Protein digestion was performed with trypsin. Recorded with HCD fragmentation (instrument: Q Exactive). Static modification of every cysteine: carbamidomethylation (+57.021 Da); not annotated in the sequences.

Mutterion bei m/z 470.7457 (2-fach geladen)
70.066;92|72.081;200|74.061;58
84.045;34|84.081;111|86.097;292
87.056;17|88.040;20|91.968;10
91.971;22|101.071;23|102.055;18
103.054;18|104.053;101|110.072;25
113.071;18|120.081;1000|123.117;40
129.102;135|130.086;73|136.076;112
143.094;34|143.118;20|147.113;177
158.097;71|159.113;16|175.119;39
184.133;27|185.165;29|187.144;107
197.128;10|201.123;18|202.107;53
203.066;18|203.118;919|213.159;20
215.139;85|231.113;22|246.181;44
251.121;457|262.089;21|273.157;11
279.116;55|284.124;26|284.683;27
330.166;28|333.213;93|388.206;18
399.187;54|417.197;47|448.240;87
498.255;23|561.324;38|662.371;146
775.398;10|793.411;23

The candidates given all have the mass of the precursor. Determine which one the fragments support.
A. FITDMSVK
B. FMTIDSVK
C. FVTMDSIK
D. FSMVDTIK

B - FMTIDSVK.

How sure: 99%
Identified fragments: 120.081 immonium F, 251.121 a2, 86.097 immonium L/I, 72.081 immonium V, 147.113 y1, 662.371 y6, 129.102 y1-H2O, 84.081 immonium K-NH3, 187.144 int TI-CO, 104.053 immonium M, 333.213 y3, 448.240 y4, 215.139 int TI, 130.086 y1-NH3, 74.061 immonium T, 279.116 b2, 417.197 int TIDS, 246.181 y2, 561.324 y5, 330.166 int TID, 793.411 y7, 88.040 immonium D, 203.066 int DS, 388.206 y7-H2O++, 775.398 y7-H2O, 197.128 int TI-H2O